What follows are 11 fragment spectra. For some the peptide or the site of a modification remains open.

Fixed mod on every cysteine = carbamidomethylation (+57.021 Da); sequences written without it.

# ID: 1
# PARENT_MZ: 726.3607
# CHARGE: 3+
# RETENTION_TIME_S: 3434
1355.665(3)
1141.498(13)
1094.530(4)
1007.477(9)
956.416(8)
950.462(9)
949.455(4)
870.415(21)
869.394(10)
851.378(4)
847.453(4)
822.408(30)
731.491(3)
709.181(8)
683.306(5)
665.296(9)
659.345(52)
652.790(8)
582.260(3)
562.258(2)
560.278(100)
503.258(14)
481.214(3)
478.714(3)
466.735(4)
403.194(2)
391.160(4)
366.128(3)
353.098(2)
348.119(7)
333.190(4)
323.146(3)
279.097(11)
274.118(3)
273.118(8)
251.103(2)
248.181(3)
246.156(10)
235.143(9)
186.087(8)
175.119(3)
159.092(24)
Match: IACSKVRGPVSGSPDSMNASR via the M+1 peak
Assignment confidence: 30%
Runners-up: other, 70%
Marked peaks:
175.119  y1+
665.296  y6+
652.790  y13++
560.278  b5+
659.345  b6+
186.087  NA internal
273.118  NAS internal

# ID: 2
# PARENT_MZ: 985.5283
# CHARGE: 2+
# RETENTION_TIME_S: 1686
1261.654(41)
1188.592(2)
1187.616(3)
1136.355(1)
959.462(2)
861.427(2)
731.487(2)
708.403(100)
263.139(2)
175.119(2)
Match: none found

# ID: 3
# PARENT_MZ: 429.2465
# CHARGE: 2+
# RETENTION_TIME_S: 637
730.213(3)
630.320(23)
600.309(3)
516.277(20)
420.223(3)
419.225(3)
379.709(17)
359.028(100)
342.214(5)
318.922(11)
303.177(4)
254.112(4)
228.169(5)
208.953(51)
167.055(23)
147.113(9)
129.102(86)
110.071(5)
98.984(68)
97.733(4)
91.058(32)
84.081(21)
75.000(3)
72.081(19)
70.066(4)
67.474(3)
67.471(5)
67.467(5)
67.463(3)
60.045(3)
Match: KVNPE[Methyl]TR
Assignment confidence: 40%
Runners-up: other, 60%
Marked peaks:
419.225  y3+
516.277  y4+
630.320  y5+
228.169  b2+
342.214  b3+
70.066  imm P
72.081  imm V
84.081  imm K-NH3

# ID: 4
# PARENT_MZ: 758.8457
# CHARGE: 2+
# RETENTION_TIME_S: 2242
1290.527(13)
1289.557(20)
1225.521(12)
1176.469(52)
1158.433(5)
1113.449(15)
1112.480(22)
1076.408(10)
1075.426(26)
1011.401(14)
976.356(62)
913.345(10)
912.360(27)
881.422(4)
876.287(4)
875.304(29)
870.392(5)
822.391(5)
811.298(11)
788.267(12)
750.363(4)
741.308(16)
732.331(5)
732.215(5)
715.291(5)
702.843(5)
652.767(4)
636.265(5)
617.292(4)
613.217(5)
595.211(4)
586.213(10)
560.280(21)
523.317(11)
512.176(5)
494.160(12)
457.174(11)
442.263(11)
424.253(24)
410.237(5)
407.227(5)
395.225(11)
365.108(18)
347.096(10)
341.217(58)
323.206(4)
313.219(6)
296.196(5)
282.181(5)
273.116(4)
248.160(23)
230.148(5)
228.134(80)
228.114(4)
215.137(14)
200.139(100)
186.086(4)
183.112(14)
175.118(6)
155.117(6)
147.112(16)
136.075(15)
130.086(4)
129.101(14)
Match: NLLTVTSSDEM[Oxidation]M[Dioxidation]K
Assignment confidence: 90%
Runners-up: none found
Monoisotopic mass: 1515.6797 Da | Mass error: -1.9 ppm | Backbone bonds with an ion: 9 of 12 | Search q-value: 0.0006 | Protein match: DNA-dependent protein kinase catalytic subunit (PRKDC, P78527) | Organism: Homo sapiens | Order not fixed by the main ion series: N1-L2, S8-D9, M11-M12
Marked peaks:
147.112  y1+
457.174  y3+
586.213  y4+
788.267  y6+
875.304  y7+
976.356  y8+
1075.426  y9+
1176.469  y10+
1289.557  y11+
228.134  b2+
341.217  b3+
442.263  b4+
129.101  y1-H2O+
130.086  y1-NH3+
912.360  y8-CH4SO+
636.265  y11-H2O++
323.206  b3-H2O+
424.253  b4-H2O+
523.317  b5-H2O+
200.139  a2+
313.219  a3+
215.137  LT internal

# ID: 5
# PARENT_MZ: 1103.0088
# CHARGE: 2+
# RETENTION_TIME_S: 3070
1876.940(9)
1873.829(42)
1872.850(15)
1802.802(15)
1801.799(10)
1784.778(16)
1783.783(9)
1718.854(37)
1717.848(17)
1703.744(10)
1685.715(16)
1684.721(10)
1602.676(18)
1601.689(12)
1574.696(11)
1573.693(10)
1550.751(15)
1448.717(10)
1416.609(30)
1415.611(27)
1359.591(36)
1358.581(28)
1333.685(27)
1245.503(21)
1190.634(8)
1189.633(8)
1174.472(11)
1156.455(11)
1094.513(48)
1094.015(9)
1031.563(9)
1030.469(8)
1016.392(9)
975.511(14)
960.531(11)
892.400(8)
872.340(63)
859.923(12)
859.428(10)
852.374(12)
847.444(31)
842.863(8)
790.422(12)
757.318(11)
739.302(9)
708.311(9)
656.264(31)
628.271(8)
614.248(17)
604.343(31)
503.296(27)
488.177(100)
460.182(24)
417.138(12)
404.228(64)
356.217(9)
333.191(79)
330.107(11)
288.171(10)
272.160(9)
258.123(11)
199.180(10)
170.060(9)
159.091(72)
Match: no reliable match

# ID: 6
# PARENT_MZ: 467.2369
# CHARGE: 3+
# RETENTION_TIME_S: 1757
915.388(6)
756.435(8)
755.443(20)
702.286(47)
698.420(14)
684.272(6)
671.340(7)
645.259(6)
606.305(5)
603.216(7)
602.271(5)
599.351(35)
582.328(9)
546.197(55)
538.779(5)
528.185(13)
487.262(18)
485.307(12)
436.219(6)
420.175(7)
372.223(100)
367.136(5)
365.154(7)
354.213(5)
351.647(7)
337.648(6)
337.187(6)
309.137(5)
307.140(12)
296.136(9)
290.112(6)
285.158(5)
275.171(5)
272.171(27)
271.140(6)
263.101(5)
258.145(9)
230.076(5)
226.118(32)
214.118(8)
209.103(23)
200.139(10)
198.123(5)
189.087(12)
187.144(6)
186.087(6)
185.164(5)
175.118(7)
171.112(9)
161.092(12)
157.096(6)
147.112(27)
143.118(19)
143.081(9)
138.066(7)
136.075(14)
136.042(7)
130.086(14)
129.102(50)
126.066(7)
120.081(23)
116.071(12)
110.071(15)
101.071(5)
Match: AHSSM[Dioxidation]VGVNLPQK
Assignment confidence: 90%
Runners-up: none found
Monoisotopic mass: 1398.6925 Da | Mass error: -2.6 ppm | Backbone bonds with an ion: 10 of 12 | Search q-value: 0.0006 | Protein match: Phosphoglycerate kinase 1 (PGK1, P00558) | Organism: Homo sapiens | Order not fixed by the main ion series: A1-H2, S4-M5
Marked peaks:
147.112  y1+
275.171  y2+
372.223  y3+
485.307  y4+
599.351  y5+
698.420  y6+
755.443  y7+
209.103  b2+
296.136  b3+
546.197  b5+
645.259  b6+
702.286  b7+
351.647  b7++
129.102  y1-H2O+
130.086  y1-NH3+
258.145  y2-NH3+
354.213  y3-H2O+
582.328  y5-NH3+
365.154  b4-H2O+
528.185  b5-H2O+
684.272  b7-H2O+
157.096  VG internal
198.123  PQ-CO internal
214.118  VN internal
226.118  PQ internal
271.140  GVN internal
101.071  imm Q
110.071  imm H

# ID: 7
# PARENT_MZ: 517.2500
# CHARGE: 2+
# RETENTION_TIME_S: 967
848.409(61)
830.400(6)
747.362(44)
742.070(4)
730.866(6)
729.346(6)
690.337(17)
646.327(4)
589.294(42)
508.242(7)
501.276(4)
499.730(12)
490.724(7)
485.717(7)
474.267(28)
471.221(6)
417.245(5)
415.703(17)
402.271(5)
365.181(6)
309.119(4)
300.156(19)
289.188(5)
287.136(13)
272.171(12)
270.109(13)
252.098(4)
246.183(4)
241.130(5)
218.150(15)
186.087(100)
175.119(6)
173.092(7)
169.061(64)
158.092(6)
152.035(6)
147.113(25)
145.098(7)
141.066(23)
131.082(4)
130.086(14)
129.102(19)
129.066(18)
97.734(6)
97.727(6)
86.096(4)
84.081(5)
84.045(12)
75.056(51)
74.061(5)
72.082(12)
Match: GQTGTN[Deamidated]GGNVK
Assignment confidence: 99%
Runners-up: none found
Monoisotopic mass: 1032.4836 Da | Mass error: +1.8 ppm | Backbone bonds with an ion: 8 of 10 | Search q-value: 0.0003 | Protein match: Glucocorticoid receptor (NR3C1, P04150) | Organism: Homo sapiens | Order not fixed by the main ion series: G1-Q2, G8-N9
Marked peaks:
147.113  y1+
246.183  y2+
417.245  y4+
474.267  y5+
589.294  y6+
690.337  y7+
747.362  y8+
848.409  y9+
186.087  b2+
287.136  b3+
129.102  y1-H2O+
130.086  y1-NH3+
729.346  y8-H2O+
365.181  y8-H2O++
830.400  y9-H2O+
415.703  y9-H2O++
169.061  b2-NH3+
270.109  b3-NH3+
158.092  a2+
508.242  precursor-H2O++
72.082  imm V
74.061  imm T
84.045  imm Q-NH3
84.081  imm K-NH3

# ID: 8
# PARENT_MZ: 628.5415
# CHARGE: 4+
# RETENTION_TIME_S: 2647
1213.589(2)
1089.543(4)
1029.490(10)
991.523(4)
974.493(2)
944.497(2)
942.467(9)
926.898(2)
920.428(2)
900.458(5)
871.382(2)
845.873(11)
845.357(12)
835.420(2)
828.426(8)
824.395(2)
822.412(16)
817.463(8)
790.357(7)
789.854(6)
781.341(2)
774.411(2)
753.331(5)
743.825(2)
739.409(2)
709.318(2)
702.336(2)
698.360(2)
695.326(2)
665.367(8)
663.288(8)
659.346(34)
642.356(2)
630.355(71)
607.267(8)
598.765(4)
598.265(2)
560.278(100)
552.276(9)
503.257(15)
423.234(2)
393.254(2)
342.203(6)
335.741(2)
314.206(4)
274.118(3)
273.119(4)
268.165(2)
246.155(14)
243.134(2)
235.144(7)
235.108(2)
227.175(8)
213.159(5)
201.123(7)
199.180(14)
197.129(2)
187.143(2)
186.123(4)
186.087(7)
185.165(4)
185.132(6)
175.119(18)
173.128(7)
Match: N[Deamidated]NYRNAHSATTWSGQYVGGAEAR
Assignment confidence: 45%
Runners-up: NNYRN[Deamidated]AHSATTWSGQYVGGAEAR, 25%; NN[Deamidated]YRNAHSATTWSGQYVGGAEAR, 20%
Protein match: Streptavidin (P22629) | Organism: Streptomyces avidinii
Marked peaks (top candidate):
175.119  y1+
246.155  y2+
503.257  y5+
560.278  y6+
659.346  y7+
822.412  y8+
663.288  b5+
871.382  b7+
709.318  b12++
781.341  b14++
926.898  b16++
607.267  b11-H2O++
743.825  b13-H2O++
186.087  NA internal
273.119  SGQ internal
274.118  WS internal

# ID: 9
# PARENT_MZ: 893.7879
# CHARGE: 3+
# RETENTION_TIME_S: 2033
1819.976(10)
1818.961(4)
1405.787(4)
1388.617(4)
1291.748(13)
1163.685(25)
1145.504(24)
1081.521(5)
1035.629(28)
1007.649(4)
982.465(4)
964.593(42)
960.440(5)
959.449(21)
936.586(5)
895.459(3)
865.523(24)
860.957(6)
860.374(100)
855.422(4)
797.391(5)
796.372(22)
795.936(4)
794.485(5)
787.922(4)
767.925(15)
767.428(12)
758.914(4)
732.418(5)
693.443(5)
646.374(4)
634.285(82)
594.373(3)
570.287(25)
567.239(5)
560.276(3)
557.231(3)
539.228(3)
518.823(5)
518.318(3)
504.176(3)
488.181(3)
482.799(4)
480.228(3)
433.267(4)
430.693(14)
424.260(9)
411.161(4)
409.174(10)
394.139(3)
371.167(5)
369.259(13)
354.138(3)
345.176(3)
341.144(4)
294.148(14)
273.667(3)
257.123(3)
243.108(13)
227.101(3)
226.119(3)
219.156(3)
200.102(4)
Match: VLRPQVTAVAQQNQGEVPEPQDM[Oxidation]K via the M+1 peak
Assignment confidence: 80%
Runners-up: VLRPQVTAVAQQNQ[Deamidated]GEVPEPQDM[Oxidation]K, 5%; other, 15%
Protein match: Cytoplasmic dynein 1 heavy chain 1 (DYNC1H1, Q14204) | Organism: Homo sapiens
Marked peaks (top candidate):
294.148  y2+
409.174  y3+
634.285  y5+
860.374  y7+
430.693  y7++
959.449  y8+
480.228  y8++
1145.504  y10+
369.259  b3+
594.373  b5+
693.443  b6+
794.485  b7+
865.523  b8+
433.267  b8++
964.593  b9+
482.799  b9++
1035.629  b10+
518.318  b10++
1163.685  b11+
1291.748  b12+
646.374  b12++
1405.787  b13+
767.428  b14++
795.936  b15++
345.176  y3-CH4SO+
570.287  y5-CH4SO+
424.260  b8-H2O++
758.914  b14-NH3++
200.102  AQ internal
226.119  PQ internal
227.101  PE internal
243.108  QN internal
257.123  QQ internal
341.144  PQD internal
371.167  QQN internal
488.181  PQDM[Oxidation] internal
567.239  PEPQD internal
518.823  b10++ isotope
767.925  b14++ isotope

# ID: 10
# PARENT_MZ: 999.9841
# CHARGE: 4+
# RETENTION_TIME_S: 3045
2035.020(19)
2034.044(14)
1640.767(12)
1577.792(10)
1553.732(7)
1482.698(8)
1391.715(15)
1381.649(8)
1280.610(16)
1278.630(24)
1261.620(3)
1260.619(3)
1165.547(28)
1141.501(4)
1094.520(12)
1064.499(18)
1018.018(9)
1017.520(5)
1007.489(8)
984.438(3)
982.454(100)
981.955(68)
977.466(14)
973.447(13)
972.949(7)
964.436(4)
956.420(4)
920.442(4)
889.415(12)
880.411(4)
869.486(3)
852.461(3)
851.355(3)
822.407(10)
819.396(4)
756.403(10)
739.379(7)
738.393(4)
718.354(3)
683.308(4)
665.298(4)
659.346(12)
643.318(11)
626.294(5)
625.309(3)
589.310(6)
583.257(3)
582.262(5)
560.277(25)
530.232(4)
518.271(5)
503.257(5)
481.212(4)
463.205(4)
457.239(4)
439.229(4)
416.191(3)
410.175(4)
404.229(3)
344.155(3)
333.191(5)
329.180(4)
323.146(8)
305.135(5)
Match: unidentified

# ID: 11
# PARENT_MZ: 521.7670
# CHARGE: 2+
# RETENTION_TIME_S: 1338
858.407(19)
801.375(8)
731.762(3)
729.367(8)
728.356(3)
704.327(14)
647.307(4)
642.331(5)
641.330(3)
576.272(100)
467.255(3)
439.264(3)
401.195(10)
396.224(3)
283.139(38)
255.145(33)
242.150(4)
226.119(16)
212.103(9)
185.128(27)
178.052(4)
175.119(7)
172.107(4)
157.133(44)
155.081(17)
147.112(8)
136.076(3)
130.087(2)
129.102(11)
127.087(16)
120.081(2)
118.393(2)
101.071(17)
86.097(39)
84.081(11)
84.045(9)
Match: ALGPGAP[Oxidation]GGSSR
Assignment confidence: 70%
Runners-up: other, 30%
Marked peaks:
175.119  y1+
576.272  y6+
647.307  y7+
704.327  y8+
801.375  y9+
401.195  y9++
858.407  y10+
185.128  b2+
242.150  b3+
396.224  b5+
467.255  b6+
157.133  a2+
439.264  a6+
127.087  GP-CO internal
155.081  GP internal
212.103  GPG internal
226.119  PGA internal
283.139  GPGA internal
86.097  imm L/I

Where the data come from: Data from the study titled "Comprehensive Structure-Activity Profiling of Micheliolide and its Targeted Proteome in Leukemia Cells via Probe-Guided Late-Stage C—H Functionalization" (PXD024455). Taxon: Homo sapiens. The sample: strain: M9-ENL1; material: cell lysate; extract: neutravidin pull-down with biotinylated micheliolide probe. enzyme=trypsin. Instrument used: Q Exactive Plus. Fragmentation used: HCD.